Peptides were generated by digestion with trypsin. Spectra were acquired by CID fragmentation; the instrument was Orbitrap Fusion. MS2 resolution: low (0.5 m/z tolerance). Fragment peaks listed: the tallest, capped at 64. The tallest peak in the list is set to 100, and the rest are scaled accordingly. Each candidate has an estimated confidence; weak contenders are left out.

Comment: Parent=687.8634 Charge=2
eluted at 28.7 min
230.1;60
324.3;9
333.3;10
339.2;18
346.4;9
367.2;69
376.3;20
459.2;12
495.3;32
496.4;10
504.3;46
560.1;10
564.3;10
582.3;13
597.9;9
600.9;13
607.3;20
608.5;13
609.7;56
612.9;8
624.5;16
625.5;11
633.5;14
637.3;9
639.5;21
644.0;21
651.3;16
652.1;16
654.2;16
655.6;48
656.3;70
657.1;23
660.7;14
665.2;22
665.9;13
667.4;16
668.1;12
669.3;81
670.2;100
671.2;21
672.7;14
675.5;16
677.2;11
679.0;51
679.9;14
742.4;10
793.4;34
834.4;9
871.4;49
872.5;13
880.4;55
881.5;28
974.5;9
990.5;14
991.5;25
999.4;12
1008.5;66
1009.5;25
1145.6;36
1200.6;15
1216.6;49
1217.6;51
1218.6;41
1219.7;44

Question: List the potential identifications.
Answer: (tmt)-HQSC(cam)EQK(tmt) - 99%

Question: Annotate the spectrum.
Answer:
* 376.3 = y1
* 504.3 = y2
* 793.4 = y4
* 880.4 = y5
* 1008.5 = y6
* 367.2 = b1
* 495.3 = b2
* 582.3 = b3
* 742.4 = b4
* 871.4 = b5
* 999.4 = b6
* 990.5 = y6-H2O
* 991.5 = y6-NH3
* 564.3 = b3-H2O
* 339.2 = a1
* 679.0 = precursor-H2O 2+
* 496.4 = b2 isotope
* 872.5 = b5 isotope
* 881.5 = y5 isotope
* 1009.5 = y6 isotope

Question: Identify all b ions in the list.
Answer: b1, b2, b3, b4, b5 and b6.

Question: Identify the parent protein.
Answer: E3 ubiquitin-protein ligase RNF19B (RNF19B, Q6ZMZ0), residues 639 to 645.

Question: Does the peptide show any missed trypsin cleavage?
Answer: Missed sites: 0.